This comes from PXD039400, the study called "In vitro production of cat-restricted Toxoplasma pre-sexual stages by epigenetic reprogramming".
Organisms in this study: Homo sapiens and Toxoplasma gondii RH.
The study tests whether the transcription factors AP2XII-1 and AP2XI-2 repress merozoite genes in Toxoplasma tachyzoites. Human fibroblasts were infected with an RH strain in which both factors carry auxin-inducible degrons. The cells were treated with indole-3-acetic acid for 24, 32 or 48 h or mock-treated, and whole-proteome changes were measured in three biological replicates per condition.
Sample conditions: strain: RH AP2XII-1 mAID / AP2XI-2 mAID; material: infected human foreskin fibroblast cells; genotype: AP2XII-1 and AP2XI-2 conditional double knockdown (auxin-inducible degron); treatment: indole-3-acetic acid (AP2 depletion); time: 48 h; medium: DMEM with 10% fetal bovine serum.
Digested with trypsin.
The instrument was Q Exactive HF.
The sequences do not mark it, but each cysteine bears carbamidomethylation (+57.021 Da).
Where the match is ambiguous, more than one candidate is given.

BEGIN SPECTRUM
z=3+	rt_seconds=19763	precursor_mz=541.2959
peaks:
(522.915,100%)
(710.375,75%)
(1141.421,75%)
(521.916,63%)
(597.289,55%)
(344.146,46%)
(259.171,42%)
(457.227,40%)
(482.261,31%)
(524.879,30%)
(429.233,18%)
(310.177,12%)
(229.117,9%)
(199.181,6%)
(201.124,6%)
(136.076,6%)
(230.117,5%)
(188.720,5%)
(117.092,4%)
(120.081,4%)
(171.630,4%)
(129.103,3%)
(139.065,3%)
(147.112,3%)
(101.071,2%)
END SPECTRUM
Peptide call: IDDILQTLLDATYK - near certain
Modified residues: none
Molecular formula: C73H120N16O25
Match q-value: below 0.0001
Source protein: Lanosterol 14-alpha demethylase (CYP51A1, Q16850)
Protein positions: 284-297
Taxon: Homo sapiens
Fragment ions: 147.112 -> y1; 310.177 -> y2; 482.261 -> y4; 597.289 -> y5; 710.375 -> y6; 229.117 -> b2; 344.146 -> b3; 457.227 -> b4; 129.103 -> y1-H2O; 201.124 -> a2; 429.233 -> a4; 101.071 -> Q immonium; 136.076 -> Y immonium